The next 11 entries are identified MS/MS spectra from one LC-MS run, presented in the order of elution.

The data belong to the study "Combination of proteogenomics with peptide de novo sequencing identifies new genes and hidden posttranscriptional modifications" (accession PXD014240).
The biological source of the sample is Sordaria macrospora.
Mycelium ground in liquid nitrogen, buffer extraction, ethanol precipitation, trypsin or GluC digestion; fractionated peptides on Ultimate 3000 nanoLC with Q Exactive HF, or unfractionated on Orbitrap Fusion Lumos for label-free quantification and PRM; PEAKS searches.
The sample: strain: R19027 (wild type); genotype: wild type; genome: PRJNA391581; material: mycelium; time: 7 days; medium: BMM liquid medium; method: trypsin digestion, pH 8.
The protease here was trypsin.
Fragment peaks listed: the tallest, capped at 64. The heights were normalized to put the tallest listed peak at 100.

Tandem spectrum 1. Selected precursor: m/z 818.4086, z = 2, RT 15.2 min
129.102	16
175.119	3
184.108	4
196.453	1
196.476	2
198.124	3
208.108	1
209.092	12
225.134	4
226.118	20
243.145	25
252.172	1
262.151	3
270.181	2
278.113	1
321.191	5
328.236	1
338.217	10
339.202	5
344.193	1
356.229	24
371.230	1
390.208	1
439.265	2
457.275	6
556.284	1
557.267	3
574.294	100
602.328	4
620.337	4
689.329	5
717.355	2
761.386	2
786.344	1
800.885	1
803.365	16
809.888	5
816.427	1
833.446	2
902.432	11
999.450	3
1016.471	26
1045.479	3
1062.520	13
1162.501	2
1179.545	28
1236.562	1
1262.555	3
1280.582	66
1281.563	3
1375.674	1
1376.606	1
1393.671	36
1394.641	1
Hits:
- NKITYNVNDPSQSR	99%
Modified residues: none; Molecular formula: C68H110N22O25; Calculated monoisotopic mass: 1634.8012 Da; Order taken from the database: P10-S11
Explained peaks:
175.12: y1
262.15: y2
390.21: y3
574.29: y5
689.33: y6
803.37: y7
902.43: y8
1016.47: y9
1179.55: y10
1280.58: y11
1393.67: y12
761.39: y13^2
243.15: b2
356.23: b3
457.28: b4
620.34: b5
833.45: b7
1062.52: b9
556.28: y5-18
557.27: y5-17
786.34: y7-17
999.45: y9-17
1162.50: y10-17
1375.67: y12-18
225.13: b2-18
226.12: b2-17
338.22: b3-18
339.20: b3-17
439.27: b4-18
602.33: b5-18
717.36: b6-17
816.43: b7-17
1045.48: b9-17
328.24: a3
809.89: precursor-17^2
278.11: internal-YN

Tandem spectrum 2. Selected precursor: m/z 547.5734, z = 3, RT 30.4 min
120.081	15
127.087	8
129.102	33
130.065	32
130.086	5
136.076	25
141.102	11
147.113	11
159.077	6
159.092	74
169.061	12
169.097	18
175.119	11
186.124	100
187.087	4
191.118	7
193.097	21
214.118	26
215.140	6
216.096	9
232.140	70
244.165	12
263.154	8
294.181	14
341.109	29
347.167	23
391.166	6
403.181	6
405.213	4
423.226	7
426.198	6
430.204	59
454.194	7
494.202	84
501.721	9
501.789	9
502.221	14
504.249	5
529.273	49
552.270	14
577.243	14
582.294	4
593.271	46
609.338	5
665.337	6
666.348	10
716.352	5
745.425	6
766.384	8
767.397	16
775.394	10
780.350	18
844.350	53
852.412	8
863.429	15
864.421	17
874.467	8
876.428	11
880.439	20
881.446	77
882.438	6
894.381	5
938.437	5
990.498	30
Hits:
- EGGDLKM(ox)DWVM(ox)DGR	90%
Modified residues: oxidation on M7 and oxidation on M11; Molecular formula: C67H105N19O25S2; Calculated monoisotopic mass: 1639.6970 Da; Order taken from the database: E1-M7, D8-W9
Explained peaks:
175.12: y1
232.14: y2
347.17: y3
494.20: y4
593.27: y5
894.38: y7
430.20: y4-64
529.27: y5-64
169.06: b2-18
341.11: b4-18
454.19: b5-18
582.29: b6-18
844.35: b8-18
159.08: a2
216.10: a3
391.17: internal-KM(ox)D
504.25: internal-DLKM(ox)
577.24: internal-KM(ox)DW
159.09: W immonium

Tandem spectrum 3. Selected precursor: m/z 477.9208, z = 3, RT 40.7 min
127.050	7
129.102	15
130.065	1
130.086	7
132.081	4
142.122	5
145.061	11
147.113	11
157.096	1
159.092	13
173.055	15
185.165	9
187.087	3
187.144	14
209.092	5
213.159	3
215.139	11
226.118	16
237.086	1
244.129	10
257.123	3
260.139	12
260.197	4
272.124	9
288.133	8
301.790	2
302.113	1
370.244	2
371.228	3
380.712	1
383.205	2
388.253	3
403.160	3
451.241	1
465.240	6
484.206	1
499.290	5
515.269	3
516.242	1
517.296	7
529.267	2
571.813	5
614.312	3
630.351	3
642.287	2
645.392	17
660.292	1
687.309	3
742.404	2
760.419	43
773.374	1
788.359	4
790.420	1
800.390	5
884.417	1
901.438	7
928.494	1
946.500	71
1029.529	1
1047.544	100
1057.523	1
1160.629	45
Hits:
- DGVITWDKEQIK	99%
Modified residues: none; Molecular formula: C64H102N16O21; Calculated monoisotopic mass: 1430.7405 Da; Order taken from the database: D1-G2
Explained peaks:
147.11: y1
260.20: y2
388.25: y3
517.30: y4
645.39: y5
760.42: y6
380.71: y6^2
946.50: y7
1047.54: y8
1160.63: y9
630.35: y10^2
173.06: b2
272.12: b3
129.10: y1-18
130.09: y1-17
370.24: y3-18
371.23: y3-17
499.29: y4-18
742.40: y6-18
928.49: y7-18
465.24: y7-17^2
1029.53: y8-18
515.27: y8-18^2
571.81: y9-18^2
145.06: a2
244.13: a3
157.10: internal-GV
185.17: internal-VI-28
187.14: internal-IT-28
213.16: internal-VI
215.14: internal-IT
260.14: internal-TW-28
288.13: internal-TW
302.11: internal-WD
403.16: internal-TWD
516.24: internal-ITWD
159.09: W immonium

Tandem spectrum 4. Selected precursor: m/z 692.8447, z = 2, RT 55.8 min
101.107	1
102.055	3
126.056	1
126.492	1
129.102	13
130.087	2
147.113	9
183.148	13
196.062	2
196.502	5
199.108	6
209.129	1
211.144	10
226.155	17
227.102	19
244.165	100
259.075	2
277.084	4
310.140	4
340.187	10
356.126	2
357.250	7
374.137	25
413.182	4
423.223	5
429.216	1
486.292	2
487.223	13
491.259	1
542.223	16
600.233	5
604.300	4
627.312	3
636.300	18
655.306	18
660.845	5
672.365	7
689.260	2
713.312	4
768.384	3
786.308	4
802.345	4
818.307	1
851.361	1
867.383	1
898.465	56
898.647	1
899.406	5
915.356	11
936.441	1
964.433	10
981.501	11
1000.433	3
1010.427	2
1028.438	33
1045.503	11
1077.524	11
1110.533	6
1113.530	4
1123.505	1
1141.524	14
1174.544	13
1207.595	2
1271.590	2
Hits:
- LPEM(ox)PEWEIPK	99%
Modified residues: oxidation on M4; Molecular formula: C64H97N13O19S; Calculated monoisotopic mass: 1383.6744 Da; Order taken from the database: P5-E6
Explained peaks:
147.11: y1
244.17: y2
357.25: y3
486.29: y4
672.37: y5
898.47: y7
1045.50: y8
1174.54: y9
1271.59: y10
636.30: y10^2
211.14: b2
340.19: b3
487.22: b4
713.31: b6
1028.44: b8
1141.52: b9
129.10: y1-18
130.09: y1-17
226.16: y2-18
981.50: y8-64
1207.60: y10-64
604.30: y10-64^2
423.22: b4-64
964.43: b8-64
1010.43: b8-18
1077.52: b9-64
1123.51: b9-18
183.15: a2
1113.53: a9
660.85: precursor-64^2
199.11: internal-PE-28
227.10: internal-PE
259.08: internal-EM(ox)-18
277.08: internal-EM(ox)
356.13: internal-PEM(ox)-18
374.14: internal-PEM(ox)
413.18: internal-PEW
429.22: internal-WEI
542.22: internal-PEWE
600.23: internal-PEM(ox)PE
655.31: internal-PEWEI
786.31: internal-PEM(ox)PEW
101.11: K immonium
102.06: E immonium

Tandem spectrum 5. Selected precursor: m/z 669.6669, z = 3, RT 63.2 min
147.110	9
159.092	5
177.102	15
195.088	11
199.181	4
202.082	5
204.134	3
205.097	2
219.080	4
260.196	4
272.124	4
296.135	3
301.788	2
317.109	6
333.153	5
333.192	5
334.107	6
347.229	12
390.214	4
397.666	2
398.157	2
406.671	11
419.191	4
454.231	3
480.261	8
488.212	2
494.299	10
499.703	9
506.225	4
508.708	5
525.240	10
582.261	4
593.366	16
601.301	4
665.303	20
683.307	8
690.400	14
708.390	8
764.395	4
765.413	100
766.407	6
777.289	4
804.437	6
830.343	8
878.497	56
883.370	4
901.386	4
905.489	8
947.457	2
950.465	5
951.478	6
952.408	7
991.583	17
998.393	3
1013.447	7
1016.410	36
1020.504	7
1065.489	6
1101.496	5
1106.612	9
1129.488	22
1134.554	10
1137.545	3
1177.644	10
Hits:
- GHTTQGTM(ox)ADLIGDVFSIK	99%
Modified residues: oxidation on M8; Molecular formula: C86H139N23O30S; Calculated monoisotopic mass: 2005.9779 Da; Order taken from the database: G1-H2, T4-Q5
Explained peaks:
147.11: y1
260.20: y2
347.23: y3
494.30: y4
593.37: y5
708.39: y6
765.41: y7
878.50: y8
991.58: y9
1106.61: y10
1177.64: y11
195.09: b2
296.14: b3
525.24: b5
582.26: b6
683.31: b7
830.34: b8
901.39: b9
1016.41: b10
508.71: b10^2
1129.49: b11
665.30: b7-18
333.15: b7-18^2
406.67: b8-18^2
883.37: b9-18
952.41: b10-64
998.39: b10-18
499.70: b10-18^2
1065.49: b11-64
1101.50: a11
219.08: internal-M(ox)A
272.12: internal-GDV
334.11: internal-M(ox)AD
419.19: internal-GDVF

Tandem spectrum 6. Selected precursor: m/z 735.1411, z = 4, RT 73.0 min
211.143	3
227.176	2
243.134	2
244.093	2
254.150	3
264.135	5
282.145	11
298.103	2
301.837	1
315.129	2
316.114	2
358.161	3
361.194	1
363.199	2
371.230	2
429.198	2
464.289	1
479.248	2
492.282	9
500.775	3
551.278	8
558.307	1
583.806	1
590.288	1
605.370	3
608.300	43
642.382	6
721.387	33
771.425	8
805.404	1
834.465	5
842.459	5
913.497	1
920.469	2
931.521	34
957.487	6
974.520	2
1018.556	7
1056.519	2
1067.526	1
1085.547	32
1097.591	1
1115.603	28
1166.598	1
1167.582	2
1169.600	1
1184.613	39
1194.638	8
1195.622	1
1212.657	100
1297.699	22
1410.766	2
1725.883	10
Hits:
- KLETGLEADQVLIEDAPPSPIIGSTTSR	99%
Modified residues: none; Molecular formula: C127H213N33O46; Calculated monoisotopic mass: 2936.5342 Da; Order taken from the database: K1-E3, T4-L6, I13-A16, S24-T25, T26-R28
Explained peaks:
363.20: y3
551.28: y5
608.30: y6
721.39: y7
361.19: y7^2
834.47: y8
931.52: y9
1018.56: y10
1115.60: y11
558.31: y11^2
1212.66: y12
371.23: b3
642.38: b6
771.43: b7
842.46: b8
957.49: b9
479.25: b9^2
1085.55: b10
1184.61: b11
1297.70: b12
1725.88: b16
590.29: y6-18
500.78: y10-18^2
1097.59: y11-18
1194.64: y12-18
1195.62: y12-17
1067.53: b10-18
1166.60: b11-18
1167.58: b11-17
583.81: b11-18^2
211.14: internal-PI
227.18: internal-LI
243.13: internal-LE
244.09: internal-DQ
264.14: internal-PPS-18
282.15: internal-PPS
298.10: internal-EAD-18
315.13: internal-ADQ
316.11: internal-EAD
358.16: internal-IED
429.20: internal-LEAD
492.28: internal-PPSPI

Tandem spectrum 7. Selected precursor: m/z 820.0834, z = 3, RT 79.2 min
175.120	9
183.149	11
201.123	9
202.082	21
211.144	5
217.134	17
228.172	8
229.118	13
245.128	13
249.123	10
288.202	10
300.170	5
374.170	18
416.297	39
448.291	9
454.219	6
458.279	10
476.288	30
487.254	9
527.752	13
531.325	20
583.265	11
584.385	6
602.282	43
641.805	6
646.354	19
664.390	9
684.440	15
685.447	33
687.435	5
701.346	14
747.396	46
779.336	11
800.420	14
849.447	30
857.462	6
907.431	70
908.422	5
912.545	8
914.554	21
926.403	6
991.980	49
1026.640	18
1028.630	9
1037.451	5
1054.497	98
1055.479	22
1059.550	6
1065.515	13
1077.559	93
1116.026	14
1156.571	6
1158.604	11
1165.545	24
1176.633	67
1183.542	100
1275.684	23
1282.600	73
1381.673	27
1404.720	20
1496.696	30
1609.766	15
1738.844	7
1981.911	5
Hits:
- KVTFPFELDVVEFC(cam)TDDLRK	99%
Modified residues: carbamidomethylation on C14; Molecular formula: C112H172N26O34S; Calculated monoisotopic mass: 2457.2250 Da; Order taken from the database: K1-V2, P5-F6, L18-R19
Explained peaks:
416.30: y3
531.33: y4
646.35: y5
747.40: y6
907.43: y7
454.22: y7^2
1054.50: y8
527.75: y8^2
1183.54: y9
1282.60: y10
641.81: y10^2
1381.67: y11
1496.70: y12
1609.77: y13
1738.84: y14
991.98: y16^2
1065.52: y17^2
1116.03: y18^2
228.17: b2
476.29: b4
849.45: b7
1077.56: b9
1176.63: b10
1275.68: b11
1404.72: b12
1156.57: b19^2
1165.55: y9-18
583.27: y9-18^2
211.14: b2-17
458.28: b4-18
1059.55: b9-18
1158.60: b10-18
448.29: a4
201.12: internal-VT
217.13: internal-FP-28
229.12: internal-LD
245.13: internal-FP
249.12: internal-TF
374.17: internal-PFE
487.25: internal-PFEL
602.28: internal-PFELD
701.35: internal-PFELDV

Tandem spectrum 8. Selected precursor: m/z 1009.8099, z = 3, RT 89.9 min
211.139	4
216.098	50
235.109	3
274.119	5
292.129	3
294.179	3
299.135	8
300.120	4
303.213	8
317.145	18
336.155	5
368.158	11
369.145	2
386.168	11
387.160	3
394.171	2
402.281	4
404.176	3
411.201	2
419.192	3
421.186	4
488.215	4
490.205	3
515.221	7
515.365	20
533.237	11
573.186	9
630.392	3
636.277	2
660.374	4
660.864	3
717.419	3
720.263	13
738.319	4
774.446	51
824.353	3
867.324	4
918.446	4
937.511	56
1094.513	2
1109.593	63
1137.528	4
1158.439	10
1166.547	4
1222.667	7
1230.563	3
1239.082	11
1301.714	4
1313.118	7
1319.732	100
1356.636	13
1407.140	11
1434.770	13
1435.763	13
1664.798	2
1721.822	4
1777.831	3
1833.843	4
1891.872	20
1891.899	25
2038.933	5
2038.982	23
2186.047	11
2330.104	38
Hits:
- SQTSFFGSFFGGGGNDDPLTAYGSDLVKR	99%
Modified residues: none; Molecular formula: C135H195N35O45; Calculated monoisotopic mass: 3026.4046 Da; Order taken from the database: S1-Q2, G7-S8, G11-D17, T20-A21, K28-R29
Explained peaks:
303.21: y2
402.28: y3
515.37: y4
630.39: y5
717.42: y6
774.45: y7
937.51: y8
1109.59: y10
1222.67: y11
1319.73: y12
660.37: y12^2
1891.90: y19
2038.98: y20
2186.05: y21
2330.10: y23
1239.08: y24^2
216.10: b2
317.15: b3
404.18: b4
1301.71: y12-18
299.14: b3-18
300.12: b3-17
386.17: b4-18
533.24: b5-18
824.35: b8-18
235.11: internal-SF
274.12: internal-FGS-18
292.13: internal-FGS
336.16: internal-TSF

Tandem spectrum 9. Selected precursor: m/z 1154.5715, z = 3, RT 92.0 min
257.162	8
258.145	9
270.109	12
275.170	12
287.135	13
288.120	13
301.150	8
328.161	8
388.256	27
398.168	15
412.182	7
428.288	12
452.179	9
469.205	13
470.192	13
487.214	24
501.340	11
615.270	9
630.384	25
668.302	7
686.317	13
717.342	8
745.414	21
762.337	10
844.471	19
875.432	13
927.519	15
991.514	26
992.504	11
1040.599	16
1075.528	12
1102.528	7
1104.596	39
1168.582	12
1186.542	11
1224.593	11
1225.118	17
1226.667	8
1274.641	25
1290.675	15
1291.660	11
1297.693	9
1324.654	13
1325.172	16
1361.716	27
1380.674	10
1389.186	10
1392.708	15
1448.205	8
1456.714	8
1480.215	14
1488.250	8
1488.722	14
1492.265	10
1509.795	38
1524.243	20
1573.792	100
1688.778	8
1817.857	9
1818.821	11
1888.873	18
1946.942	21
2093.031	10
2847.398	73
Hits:
- GETQAQAQTVLNQFKEDPDAWLM(ox)VDEILQK	99%
Modified residues: oxidation on M23; Molecular formula: C151H237N39O52S; Calculated monoisotopic mass: 3460.6821 Da; Order taken from the database: G1-T3, Q4-A5, T9-V10, L11-Q13, F14-K15, E16-D17, P18-D19, Q29-K30
Explained peaks:
275.17: y2
388.26: y3
501.34: y4
630.38: y5
745.41: y6
844.47: y7
991.51: y8
1104.60: y9
1290.68: y10
1361.72: y11
1573.79: y13
1817.86: y15
2093.03: y17
1224.59: y20^2
1324.65: y22^2
2847.40: y24
1488.25: y25^2
288.12: b3
487.21: b5
615.27: b6
686.32: b7
1888.87: b17
257.16: y2-18
258.15: y2-17
927.52: y8-64
1040.60: y9-64
1509.80: y13-64
1102.53: y18-17^2
270.11: b3-18
398.17: b4-18
469.21: b5-18
470.19: b5-17
668.30: b7-18
301.15: internal-TQA
328.16: internal-QAQ

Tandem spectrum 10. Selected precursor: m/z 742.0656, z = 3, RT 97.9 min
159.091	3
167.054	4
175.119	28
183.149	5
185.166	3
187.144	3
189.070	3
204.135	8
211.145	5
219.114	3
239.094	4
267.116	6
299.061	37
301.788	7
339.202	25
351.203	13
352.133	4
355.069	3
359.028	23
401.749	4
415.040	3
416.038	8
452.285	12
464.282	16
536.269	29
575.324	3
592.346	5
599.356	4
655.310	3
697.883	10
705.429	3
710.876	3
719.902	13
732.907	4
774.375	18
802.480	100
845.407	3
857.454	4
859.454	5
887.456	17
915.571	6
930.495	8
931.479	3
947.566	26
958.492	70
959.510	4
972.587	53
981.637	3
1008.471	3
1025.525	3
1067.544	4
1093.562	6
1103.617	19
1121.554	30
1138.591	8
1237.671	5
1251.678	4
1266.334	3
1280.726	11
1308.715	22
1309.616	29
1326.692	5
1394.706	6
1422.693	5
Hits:
- TSDRNSLLAYMGLPLQIFGK	99%
Modified residues: none; Molecular formula: C100H162N26O29S; Calculated monoisotopic mass: 2223.1722 Da; Order taken from the database: T1-L7, G19-K20
Explained peaks:
204.14: y2
351.20: y3
464.28: y4
592.35: y5
705.43: y6
802.48: y7
401.75: y7^2
915.57: y8
972.59: y9
1103.62: y10
774.38: b7
887.46: b8
958.49: b9
1121.55: b10
1309.62: b12
655.31: b12^2
1422.69: b13
575.32: y5-17
930.50: a9
1093.56: a10
1394.71: a13
183.15: internal-LP-28
189.07: internal-MG
211.15: internal-LP
339.20: internal-PLQ
352.13: internal-YMG
452.29: internal-LPLQ
599.36: internal-PLQIF

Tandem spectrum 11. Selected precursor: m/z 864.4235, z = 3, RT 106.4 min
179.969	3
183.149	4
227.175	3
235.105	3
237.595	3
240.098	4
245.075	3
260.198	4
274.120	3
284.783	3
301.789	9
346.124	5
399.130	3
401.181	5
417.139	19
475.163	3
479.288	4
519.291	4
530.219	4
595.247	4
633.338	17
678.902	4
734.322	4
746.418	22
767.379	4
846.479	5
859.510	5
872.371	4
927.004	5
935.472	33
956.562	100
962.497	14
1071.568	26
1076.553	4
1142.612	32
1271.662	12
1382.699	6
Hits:
- DDWFSLGVGSQQEADPLLNC(cam)VLK	90%
Modified residues: carbamidomethylation on C20; Molecular formula: C114H175N29O38S; Calculated monoisotopic mass: 2590.2374 Da; Order taken from the database: D1-W3, F4-Q12, C20-V21, L22-K23
Explained peaks:
260.20: y2
519.29: y4
633.34: y5
746.42: y6
859.51: y7
956.56: y8
1071.57: y9
1142.61: y10
1271.66: y11
417.14: b3
1382.70: y12-17
962.50: y18-17^2
399.13: b3-18
227.18: internal-LL
235.11: internal-FS